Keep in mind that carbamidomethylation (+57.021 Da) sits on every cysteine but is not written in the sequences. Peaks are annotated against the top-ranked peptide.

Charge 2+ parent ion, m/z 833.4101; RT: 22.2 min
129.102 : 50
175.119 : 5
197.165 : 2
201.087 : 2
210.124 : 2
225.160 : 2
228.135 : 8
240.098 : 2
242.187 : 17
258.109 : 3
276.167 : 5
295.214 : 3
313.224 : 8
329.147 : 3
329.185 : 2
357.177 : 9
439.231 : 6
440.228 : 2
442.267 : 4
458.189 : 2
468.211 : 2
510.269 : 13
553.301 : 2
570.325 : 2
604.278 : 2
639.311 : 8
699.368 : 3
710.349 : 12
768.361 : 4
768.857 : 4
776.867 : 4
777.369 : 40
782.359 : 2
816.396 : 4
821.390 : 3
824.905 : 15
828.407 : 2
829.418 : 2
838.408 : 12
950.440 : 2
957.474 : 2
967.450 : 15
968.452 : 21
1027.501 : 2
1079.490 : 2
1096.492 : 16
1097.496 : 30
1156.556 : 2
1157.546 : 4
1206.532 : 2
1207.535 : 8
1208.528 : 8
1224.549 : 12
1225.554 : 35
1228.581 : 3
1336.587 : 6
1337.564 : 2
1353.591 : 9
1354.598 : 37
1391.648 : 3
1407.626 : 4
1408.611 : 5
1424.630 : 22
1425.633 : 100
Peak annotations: 175.119: y1 +R | 276.167: y2 +T | 439.231: y3 +Y | 510.269: y4 +A | 639.311: y5 +E | 710.349: y6 +A | 838.408: y7 +Q | 967.450: y8 +E | 1096.492: y9 +E | 1224.549: y10 +Q | 1353.591: y11 +E | 1424.630: y12 +A | 776.867: y13++ +K | 242.187: b2 +LK | 313.224: b3 +A | 442.267: b4 +E | 570.325: b5 +Q | 699.368: b6 +E | 828.407: b7 +E | 1027.501: b9 +QA | 1156.556: b10 +E | 1206.532: y10-H2O | 1207.535: y10-NH3 | 768.361: y13-NH3++ | 225.160: b2-NH3 | 295.214: b3-H2O | 553.301: b5-NH3 | 329.147: int(AEQ) | 329.185: int(KAE) | 458.189: int(AEQE) | 768.857: y13-NH3++ M+1 | 1208.528: y10-NH3 M+1
Plausible peptides:
1) LKAEQEEQAEAYTR (99%)
Modified residues: none
Molecular formula: C70H112N20O27
Monoisotopic mass: 1664.8006 Da
Mass error: +3.0 ppm
Matched intensity: 35%
Cleavages seen: 13 of 13
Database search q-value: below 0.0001
Protein: Uncharacterized protein (TGME49_313380, A0A125YKB4)
Residues: 131-144

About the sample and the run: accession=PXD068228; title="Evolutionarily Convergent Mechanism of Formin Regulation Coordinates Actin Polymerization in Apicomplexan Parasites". The analysed material came from Toxoplasma gondii ME49. The proteins had been digested by trypsin. MS instrument: Orbitrap Eclipse.